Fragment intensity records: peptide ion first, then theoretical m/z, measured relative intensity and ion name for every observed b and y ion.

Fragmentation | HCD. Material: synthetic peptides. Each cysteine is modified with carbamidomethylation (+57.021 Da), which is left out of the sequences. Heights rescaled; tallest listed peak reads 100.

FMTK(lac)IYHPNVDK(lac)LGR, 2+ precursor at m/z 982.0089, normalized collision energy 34
175.119	9	y1
232.140	6	y2
279.116	16	b2
345.224	5	y3
380.164	4	b3
485.769	2	y8++
545.341	36	y4
554.299	4	y9++
580.280	12	b4
660.367	6	y5
692.373	2	y11++
693.364	8	b5
759.436	4	y6
792.431	1	y12++
842.954	2	y13++
873.479	6	y7
970.532	100	y8
993.486	6	b7
1107.591	30	y9
1270.654	27	y10
1383.738	7	y11
1418.677	1	b11
1684.902	1	y13

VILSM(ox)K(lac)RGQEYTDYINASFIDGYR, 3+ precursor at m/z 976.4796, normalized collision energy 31
175.119	80	y1
312.161	10	y5++
338.182	17	y2
395.204	100	y3
510.231	59	y4
623.315	18	y5
717.338	8	y12++
767.862	3	y13++
770.383	22	y6
805.398	2	b13++
857.415	49	y7
928.452	48	y8
977.945	11	y16++
1042.495	88	y9
1358.140	3	y22++
1433.670	9	y12

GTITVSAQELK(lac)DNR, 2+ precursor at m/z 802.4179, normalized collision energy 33
159.076	5	b2
175.119	10	y1
272.160	3	b3
289.162	28	y2
373.208	14	b4
404.189	9	y3
472.277	1	b5
559.309	1	b6
604.305	12	y4
658.341	1	b12++
717.389	16	y5
846.432	16	y6
974.490	20	y7
1045.527	29	y8
1132.559	100	y9
1231.628	24	y10
1315.674	2	b12
1332.675	20	y11

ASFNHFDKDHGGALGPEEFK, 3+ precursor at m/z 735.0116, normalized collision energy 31
147.113	76	y1
159.076	1	b2
294.181	100	y2
410.175	5	b7++
420.188	3	b4
423.224	14	y3
474.222	1	b8++
552.266	8	y4
557.247	3	b5
571.285	26	y11++
628.799	3	y12++
649.319	23	y5
706.341	50	y6
777.858	2	b15++
819.425	27	y7
890.462	7	y8
947.437	27	b8
949.445	3	y17++
1004.505	38	y10
1062.464	1	b9
1066.495	1	y19++
1141.564	7	y11
1199.523	1	b10
1256.591	5	y12

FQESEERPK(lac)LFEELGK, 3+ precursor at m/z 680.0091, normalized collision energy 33
147.113	17	y1
204.134	48	y2
276.134	47	b2
317.218	31	y3
405.177	6	b3
446.261	13	y4
502.228	2	b8++
566.816	3	y9++
575.304	7	y5
644.867	10	y10++
709.388	21	y11++
722.372	11	y6
773.909	11	y12++
817.425	44	y13++
835.456	5	y7
881.947	100	y14++
945.976	11	y15++
1003.448	7	b8
1132.625	9	y9

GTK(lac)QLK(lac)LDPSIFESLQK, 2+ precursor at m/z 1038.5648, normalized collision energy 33
147.113	4	y1
159.076	1	b2
275.171	6	y2
359.193	18	b3
388.255	5	y3
475.287	24	y4
487.251	13	b4
600.335	15	b5
604.330	16	y5
751.398	27	y6
800.451	8	b6
864.483	5	y7
913.535	4	b7
951.515	5	y8
1028.562	2	b8
1048.567	100	y9
1163.594	41	y10
1276.678	34	y11
1476.794	22	y12
1589.879	12	y13
1717.937	2	y14

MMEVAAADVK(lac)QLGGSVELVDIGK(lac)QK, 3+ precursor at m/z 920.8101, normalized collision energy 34
147.113	85	y1
263.088	26	b2
392.131	43	b3
475.287	22	y3
491.199	26	b4
532.309	100	y4
562.236	23	b5
645.393	54	y5
760.420	68	y6
859.488	43	y7
918.406	23	b9
972.572	31	y8
1101.615	51	y9
1401.758	40	y13

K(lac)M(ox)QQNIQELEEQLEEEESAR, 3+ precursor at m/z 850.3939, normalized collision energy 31
175.119	81	y1
246.156	27	y2
333.188	23	y3
348.159	9	b2
359.663	8	b5++
416.205	25	b6++
462.231	53	y4
476.217	12	b3
480.234	22	b7++
544.756	51	b8++
545.754	11	y9++
591.273	35	y5
604.276	15	b4
665.819	1	b10++
718.319	36	b5
720.316	43	y6
731.339	4	y12++
831.403	51	b6
849.358	96	y7
850.912	100	b13++
959.461	17	b7
962.443	45	y8
1088.504	14	b8
1090.501	18	y9
1152.513	2	b18++
1201.588	4	b9
1219.544	24	y10
1330.631	7	b10
1348.586	23	y11
1459.673	2	b11
1461.670	6	y12
1590.713	6	y13

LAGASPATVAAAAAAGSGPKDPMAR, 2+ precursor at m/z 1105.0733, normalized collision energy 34
175.119	9	y1
185.128	3	b2
242.150	8	b3
246.156	2	y2
313.187	2	b4
400.219	3	b5
474.249	100	y4
497.272	3	b6
568.309	3	b7
669.357	2	b8
768.425	2	b9
839.462	2	b10
868.452	2	b21++

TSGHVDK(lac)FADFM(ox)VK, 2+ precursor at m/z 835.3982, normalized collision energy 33
147.113	38	y1
189.087	4	b2
246.181	36	y2
383.167	100	b4
393.217	22	y3
437.212	3	y7++
472.727	6	b8++
482.236	54	b5
540.285	39	y4
565.759	26	b10++
597.263	30	b6
639.293	3	b11++
655.312	13	y5
712.848	19	y11++
726.349	17	y6
741.358	11	y12++
784.874	8	y13++
797.379	35	b7
873.417	25	y7
944.447	30	b8
1015.484	19	b9
1073.534	19	y8
1130.511	52	b10
1188.561	47	y9
1277.580	21	b11
1287.629	33	y10
1424.615	7	b12

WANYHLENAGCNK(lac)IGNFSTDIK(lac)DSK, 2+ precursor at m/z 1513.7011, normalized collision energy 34
147.113	16	y1
234.145	56	y2
349.172	24	y3
372.167	26	b3
549.288	100	y4
662.372	46	y5
672.289	37	b5
777.399	32	y6
785.373	22	b6
878.447	21	y7
914.416	28	b7
965.479	20	y8
1099.496	19	b9
1283.611	37	y11

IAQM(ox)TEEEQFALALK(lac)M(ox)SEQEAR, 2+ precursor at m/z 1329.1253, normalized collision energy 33
175.119	100	y1
185.128	45	b2
313.187	49	b3
1591.767	61	b14

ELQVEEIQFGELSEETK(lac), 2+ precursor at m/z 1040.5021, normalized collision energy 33
243.134	30	b2
371.193	6	b3
470.261	100	b4
599.304	49	b5
728.346	29	b6
841.430	9	b7
855.409	58	y14++
1239.574	71	y10
1352.658	11	y11